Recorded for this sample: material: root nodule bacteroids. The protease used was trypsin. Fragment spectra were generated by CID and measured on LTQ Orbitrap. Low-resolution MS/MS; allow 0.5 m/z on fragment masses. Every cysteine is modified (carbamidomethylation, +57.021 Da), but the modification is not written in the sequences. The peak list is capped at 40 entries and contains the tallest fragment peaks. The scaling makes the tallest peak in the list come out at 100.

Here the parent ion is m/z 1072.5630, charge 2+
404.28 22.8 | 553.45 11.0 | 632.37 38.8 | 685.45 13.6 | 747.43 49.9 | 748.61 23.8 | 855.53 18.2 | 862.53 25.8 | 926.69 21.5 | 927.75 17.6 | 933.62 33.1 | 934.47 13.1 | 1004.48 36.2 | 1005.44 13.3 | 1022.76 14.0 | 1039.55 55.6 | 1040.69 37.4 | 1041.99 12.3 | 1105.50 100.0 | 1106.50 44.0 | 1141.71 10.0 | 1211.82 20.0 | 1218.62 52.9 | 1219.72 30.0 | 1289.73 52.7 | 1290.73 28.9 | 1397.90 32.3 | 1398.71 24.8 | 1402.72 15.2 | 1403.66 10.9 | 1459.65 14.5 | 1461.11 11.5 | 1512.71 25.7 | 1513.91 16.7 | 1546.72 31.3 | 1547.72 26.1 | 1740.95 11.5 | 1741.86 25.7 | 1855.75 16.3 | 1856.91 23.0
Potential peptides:
  KILNESGLAITAADDLDDAAK [0.99]
Modified residues: none
Elemental formula: C91H154N24O35
Mass error: +4.9 ppm
Explained intensity: 93%
Bond coverage: 13 of 20
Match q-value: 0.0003
Organism: Rhizobium leguminosarum
Order not shown by the fragments: K1-E5, L16-D17, A19-K21
Matched peaks: 404.28 = y4; 553.45 = y11^2; 632.37 = y6; 685.45 = b6; 747.43 = y7; 748.61 = y7 13C; 855.53 = b8; 862.53 = y8; 926.69 = b9; 933.62 = y9; 934.47 = y9 13C; 1004.48 = y10; 1005.44 = y10 13C; 1022.76 = b10-NH3; 1039.55 = b10; 1040.69 = b10 13C; 1105.50 = y11; 1106.50 = y11 13C; 1211.82 = b12; 1218.62 = y12; 1219.72 = y12 13C; 1289.73 = y13; 1290.73 = y13 13C; 1397.90 = b14; 1398.71 = b14 13C; 1402.72 = y14; 1403.66 = y14 13C; 1459.65 = y15; 1512.71 = b15; 1513.91 = b15 13C; 1546.72 = y16; 1547.72 = y16 13C; 1740.95 = b17; 1855.75 = b18; 1856.91 = b18 13C